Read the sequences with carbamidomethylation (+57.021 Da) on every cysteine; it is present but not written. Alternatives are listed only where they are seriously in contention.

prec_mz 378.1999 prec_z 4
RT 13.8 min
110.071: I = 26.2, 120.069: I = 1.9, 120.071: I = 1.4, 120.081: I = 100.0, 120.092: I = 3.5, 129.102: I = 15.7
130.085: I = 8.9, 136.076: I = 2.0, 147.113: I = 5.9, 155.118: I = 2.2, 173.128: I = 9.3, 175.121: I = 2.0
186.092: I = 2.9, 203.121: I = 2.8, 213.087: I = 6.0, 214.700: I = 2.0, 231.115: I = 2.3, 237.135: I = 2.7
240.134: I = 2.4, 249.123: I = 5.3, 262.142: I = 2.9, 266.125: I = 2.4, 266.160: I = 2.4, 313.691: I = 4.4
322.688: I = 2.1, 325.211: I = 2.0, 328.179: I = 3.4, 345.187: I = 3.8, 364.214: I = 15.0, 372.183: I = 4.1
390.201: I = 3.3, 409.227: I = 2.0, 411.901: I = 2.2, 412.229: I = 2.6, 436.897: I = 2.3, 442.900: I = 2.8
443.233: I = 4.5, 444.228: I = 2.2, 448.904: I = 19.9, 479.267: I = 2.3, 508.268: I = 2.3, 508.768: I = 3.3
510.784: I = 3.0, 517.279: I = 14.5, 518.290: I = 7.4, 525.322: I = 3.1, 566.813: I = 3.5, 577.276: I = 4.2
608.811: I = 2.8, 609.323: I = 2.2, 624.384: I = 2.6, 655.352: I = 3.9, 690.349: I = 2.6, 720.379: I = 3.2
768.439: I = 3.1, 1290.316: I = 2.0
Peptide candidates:
  FETVHQIHKQDK | near certain, 99%
Modifications: none; Chemical formula: C67H104N20O20; Precursor error: -2.0 ppm; Matched intensity: 64%; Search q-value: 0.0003; Residues the ladder does not order: F1-E2, H5-Q6
Peak assignments:
110.071: I = 26.2 immonium H, 120.069: I = 1.9 ?, 120.071: I = 1.4 ?, 120.081: I = 100.0 immonium F, 120.092: I = 3.5 ?, 129.102: I = 15.7 y1-H2O+
130.085: I = 8.9 y1-NH3+, 136.076: I = 2.0 ?, 147.113: I = 5.9 y1+, 155.118: I = 2.2 ?, 173.128: I = 9.3 ?, 175.121: I = 2.0 ?
186.092: I = 2.9 ?, 203.121: I = 2.8 ?, 213.087: I = 6.0 ?, 214.700: I = 2.0 ?, 231.115: I = 2.3 ?, 237.135: I = 2.7 internal-VH
240.134: I = 2.4 ?, 249.123: I = 5.3 a2+, 262.142: I = 2.9 y2+, 266.125: I = 2.4 internal-HQ, 266.160: I = 2.4 internal-HK, 313.691: I = 4.4 ?
322.688: I = 2.1 ?, 325.211: I = 2.0 ?, 328.179: I = 3.4 y5++, 345.187: I = 3.8 y8+++, 364.214: I = 15.0 ?, 372.183: I = 4.1 y3-H2O+
390.201: I = 3.3 y3+, 409.227: I = 2.0 ?, 411.901: I = 2.2 y10+++, 412.229: I = 2.6 ?, 436.897: I = 2.3 ?, 442.900: I = 2.8 ?
443.233: I = 4.5 ?, 444.228: I = 2.2 ?, 448.904: I = 19.9 ?, 479.267: I = 2.3 ?, 508.268: I = 2.3 y8-H2O++, 508.768: I = 3.3 y8-NH3++
510.784: I = 3.0 ?, 517.279: I = 14.5 y8++, 518.290: I = 7.4 y4+, 525.322: I = 3.1 ?, 566.813: I = 3.5 y9++, 577.276: I = 4.2 ?
608.811: I = 2.8 ?, 609.323: I = 2.2 ?, 624.384: I = 2.6 ?, 655.352: I = 3.9 y5+, 690.349: I = 2.6 ?, 720.379: I = 3.2 ?
768.439: I = 3.1 y6+, 1290.316: I = 2.0 ?

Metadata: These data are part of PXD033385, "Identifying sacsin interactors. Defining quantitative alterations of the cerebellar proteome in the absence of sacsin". The study's record names Homo sapiens and Mus musculus. Sample details: strain: C57BL/6; material: cerebellum; genotype: wild type; extract: whole tissue lysate (8 M urea); method: Orbitrap Exploris 480. Digestion protease: trypsin. Fragmentation: HCD.